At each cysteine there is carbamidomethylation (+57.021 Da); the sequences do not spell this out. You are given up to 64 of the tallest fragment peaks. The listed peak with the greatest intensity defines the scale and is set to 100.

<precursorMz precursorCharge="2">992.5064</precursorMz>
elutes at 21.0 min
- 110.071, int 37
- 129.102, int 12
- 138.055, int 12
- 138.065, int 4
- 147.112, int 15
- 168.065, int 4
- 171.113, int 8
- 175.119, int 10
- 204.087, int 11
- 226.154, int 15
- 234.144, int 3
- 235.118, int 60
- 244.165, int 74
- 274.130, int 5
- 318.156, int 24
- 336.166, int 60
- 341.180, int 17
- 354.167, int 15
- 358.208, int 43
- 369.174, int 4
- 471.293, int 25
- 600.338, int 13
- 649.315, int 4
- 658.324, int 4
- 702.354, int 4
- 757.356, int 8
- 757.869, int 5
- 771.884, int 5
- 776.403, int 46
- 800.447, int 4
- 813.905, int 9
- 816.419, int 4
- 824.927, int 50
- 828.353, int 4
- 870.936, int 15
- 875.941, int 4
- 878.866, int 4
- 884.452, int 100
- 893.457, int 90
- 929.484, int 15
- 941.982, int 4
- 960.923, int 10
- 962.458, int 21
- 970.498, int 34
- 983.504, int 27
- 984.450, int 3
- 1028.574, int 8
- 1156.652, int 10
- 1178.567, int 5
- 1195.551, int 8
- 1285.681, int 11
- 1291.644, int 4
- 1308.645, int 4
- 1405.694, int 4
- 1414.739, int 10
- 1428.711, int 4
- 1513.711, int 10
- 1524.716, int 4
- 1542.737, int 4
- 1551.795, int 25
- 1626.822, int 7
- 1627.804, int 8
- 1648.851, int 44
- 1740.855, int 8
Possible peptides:
1. TPHPHEEKVETVEINPK (99%)
Precursor mass error: -4.0 ppm; Taxon: Homo sapiens; Stretches of unproven order: T11-V12
Marked peaks:
m/z 110.071: imm. H
m/z 129.102: y1-H2O+
m/z 147.112: y1+
m/z 171.113: a2+
m/z 226.154: y2-H2O+
m/z 235.118: int. PH
m/z 244.165: y2+
m/z 318.156: b3-H2O+
m/z 336.166: b3+
m/z 341.180: y3-NH3+
m/z 358.208: y3+
m/z 471.293: y4+
m/z 600.338: y5+
m/z 757.356: b13++
m/z 776.403: y13++
m/z 800.447: y7+
m/z 813.905: b14++
m/z 816.419: y14-NH3++
m/z 824.927: y14++
m/z 828.353: b7+
m/z 870.936: b15++
m/z 884.452: y15-H2O++
m/z 893.457: y15++
m/z 929.484: y8+
m/z 941.982: y16++
m/z 983.504: parent-H2O++
m/z 1028.574: y9+
m/z 1156.652: y10+
m/z 1285.681: y11+
m/z 1414.739: y12+
m/z 1513.711: b13+
m/z 1551.795: y13+
m/z 1626.822: b14+
m/z 1648.851: y14+
m/z 1740.855: b15+

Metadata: The sample originates from Homo sapiens. The sample: material: ejaculated spermatozoa. Proteolytic enzyme: trypsin. MS/MS fragmentation: HCD.